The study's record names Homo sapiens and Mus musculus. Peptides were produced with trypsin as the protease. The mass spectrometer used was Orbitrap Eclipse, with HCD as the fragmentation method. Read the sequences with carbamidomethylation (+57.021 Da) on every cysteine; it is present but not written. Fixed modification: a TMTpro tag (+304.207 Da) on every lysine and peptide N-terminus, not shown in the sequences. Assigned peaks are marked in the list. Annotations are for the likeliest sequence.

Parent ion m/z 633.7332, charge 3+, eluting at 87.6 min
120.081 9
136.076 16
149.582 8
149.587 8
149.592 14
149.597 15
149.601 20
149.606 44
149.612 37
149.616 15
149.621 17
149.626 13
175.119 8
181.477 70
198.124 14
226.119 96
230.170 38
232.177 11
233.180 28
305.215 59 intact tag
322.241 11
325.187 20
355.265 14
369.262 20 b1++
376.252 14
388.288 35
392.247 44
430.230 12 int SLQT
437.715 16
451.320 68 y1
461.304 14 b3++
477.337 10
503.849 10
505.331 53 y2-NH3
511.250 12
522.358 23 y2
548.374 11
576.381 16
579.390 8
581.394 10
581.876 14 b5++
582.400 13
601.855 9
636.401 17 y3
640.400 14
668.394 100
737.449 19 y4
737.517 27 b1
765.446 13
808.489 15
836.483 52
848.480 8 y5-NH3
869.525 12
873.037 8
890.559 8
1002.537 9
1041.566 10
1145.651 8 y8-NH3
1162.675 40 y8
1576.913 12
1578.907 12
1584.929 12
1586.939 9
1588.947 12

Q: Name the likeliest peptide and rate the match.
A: KPSLQTNAK
Estimated confidence: 0.99
Other contenders: nothing close

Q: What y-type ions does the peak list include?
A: y1, y2, y3, y4 and y8.

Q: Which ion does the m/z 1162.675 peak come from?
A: Peak m/z 1162.675 -> y8: the last 8 residues (PSLQTNAK), charge 1+.

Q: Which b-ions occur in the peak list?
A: b1, b3 and b5.

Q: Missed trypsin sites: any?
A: No, none.